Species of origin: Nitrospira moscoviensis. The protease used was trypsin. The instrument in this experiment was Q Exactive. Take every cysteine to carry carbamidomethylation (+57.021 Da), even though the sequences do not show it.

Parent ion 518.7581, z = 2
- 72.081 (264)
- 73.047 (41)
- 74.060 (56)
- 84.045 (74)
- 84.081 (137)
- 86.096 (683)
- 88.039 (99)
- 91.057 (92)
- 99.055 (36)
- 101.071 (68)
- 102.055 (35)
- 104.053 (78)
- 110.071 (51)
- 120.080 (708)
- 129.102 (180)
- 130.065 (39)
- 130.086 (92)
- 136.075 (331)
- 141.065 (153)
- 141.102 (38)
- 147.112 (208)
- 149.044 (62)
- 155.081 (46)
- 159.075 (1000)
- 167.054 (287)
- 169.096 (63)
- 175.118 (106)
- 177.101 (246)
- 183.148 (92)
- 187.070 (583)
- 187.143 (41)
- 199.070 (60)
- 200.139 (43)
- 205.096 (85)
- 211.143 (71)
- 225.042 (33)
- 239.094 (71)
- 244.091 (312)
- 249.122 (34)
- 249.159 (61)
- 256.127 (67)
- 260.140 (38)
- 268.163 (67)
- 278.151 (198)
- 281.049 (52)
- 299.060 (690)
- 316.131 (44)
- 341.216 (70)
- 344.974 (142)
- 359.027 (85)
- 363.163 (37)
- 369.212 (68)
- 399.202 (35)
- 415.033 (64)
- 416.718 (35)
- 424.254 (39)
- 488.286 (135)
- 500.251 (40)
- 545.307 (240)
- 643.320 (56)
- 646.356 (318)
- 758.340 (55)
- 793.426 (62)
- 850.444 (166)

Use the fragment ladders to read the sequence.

Since the precursor at m/z 518.7581 has charge 2+, its neutral mass is 1035.502 Da.

The y series is read from the C-terminus and starts from water plus a proton (19.018):
y1 147.112: +128.094 = K
y2 278.151: +131.039 = M
y4 488.286: +210.135 = tentatively L/I + P, order unknown
y5 545.307: +57.021 = G
y6 646.356: +101.049 = T
y7 793.426: +147.070 = F
y8 850.444: +57.018 = G
MH+ minus the last y ion: 186.06 = tentatively W, or A + D, or E + G, order unknown

b ladder from the N-terminus, baseline proton = 1.007:
b 187.070: +186.063 = tentatively W, or A + D, or E + G, order unknown
b 244.091: +57.021 = G

Combined: {186.063}GFTG{210.135}MK. These steps give only the mass of each gap.

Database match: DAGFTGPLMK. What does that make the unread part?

- DA: calculated 186.064, observed 186.063
- PL: calculated 210.137, observed 210.135
Whole peptide: calculated 1035.506 Da, measured 1035.502.

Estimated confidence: high, 99%
Peak labels: 74.060 [imm(T)]; 84.081 [imm(K-NH3)]; 86.096 [imm(L/I)]; 88.039 [a1]; 104.053 [imm(M)]; 120.080 [imm(F)]; 129.102 [y1-H2O]; 130.086 [y1-NH3]; 147.112 [y1]; 155.081 [internal GP]; 159.075 [a2]; 177.101 [internal GF-CO]; 183.148 [internal PL-CO]; 187.070 [b2]; 205.096 [internal GF]; 211.143 [internal PL]; 244.091 [b3]; 249.122 [internal FT]; 256.127 [internal TGP]; 260.140 [y2-H2O]; 268.163 [internal GPL]; 278.151 [y2]; 363.163 [internal GFTG]; 369.212 [internal TGPL]; 399.202 [internal GPLM]; 416.718 [y8-H2O++]; 488.286 [y4]; 545.307 [y5]; 646.356 [y6]; 793.426 [y7]; 850.444 [y8]